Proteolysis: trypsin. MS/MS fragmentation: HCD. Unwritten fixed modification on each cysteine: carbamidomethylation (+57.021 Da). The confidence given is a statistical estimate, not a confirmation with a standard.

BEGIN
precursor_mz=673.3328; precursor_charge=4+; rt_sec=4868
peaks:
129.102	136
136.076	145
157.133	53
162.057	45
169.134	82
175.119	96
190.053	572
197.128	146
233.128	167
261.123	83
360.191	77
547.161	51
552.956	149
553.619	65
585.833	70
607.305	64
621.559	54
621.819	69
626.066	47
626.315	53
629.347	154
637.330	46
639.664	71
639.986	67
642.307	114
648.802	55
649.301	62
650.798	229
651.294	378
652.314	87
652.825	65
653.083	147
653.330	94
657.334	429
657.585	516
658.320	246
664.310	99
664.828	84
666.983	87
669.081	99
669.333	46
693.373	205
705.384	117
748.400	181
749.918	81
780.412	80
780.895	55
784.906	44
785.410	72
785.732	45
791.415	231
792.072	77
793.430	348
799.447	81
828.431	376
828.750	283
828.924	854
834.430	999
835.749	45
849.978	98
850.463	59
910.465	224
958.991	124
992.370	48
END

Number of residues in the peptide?
22 residues.

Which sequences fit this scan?
(+42.01)-M(+15.99)EEECRVLSIQSHVIRGYVGNR (confidence 99%)

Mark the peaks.
136.076 (immonium Y) | 162.057 (a1) | 175.119 (y1) | 190.053 (b1) | 585.833 (y10(2+)) | 629.347 (y11(2+)) | 657.334 (prec-64(4+)) | 657.585 (prec-64(4+) 13C) | 669.081 (prec-17(4+)) | 669.333 (prec-17(4+) 13C) | 693.373 (y12(2+)) | 705.384 (y18(3+)) | 748.400 (y19(3+)) | 749.918 (y13(2+)) | 791.415 (y20(3+)) | 793.430 (y14(2+)) | 834.430 (y21(3+)) | 849.978 (y15(2+)) | 992.370 (b7)

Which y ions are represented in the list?
y1, y10, y11, y12, y13, y14, y15, y18, y19, y20 and y21.

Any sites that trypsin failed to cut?
2 missed: after R6 and R16.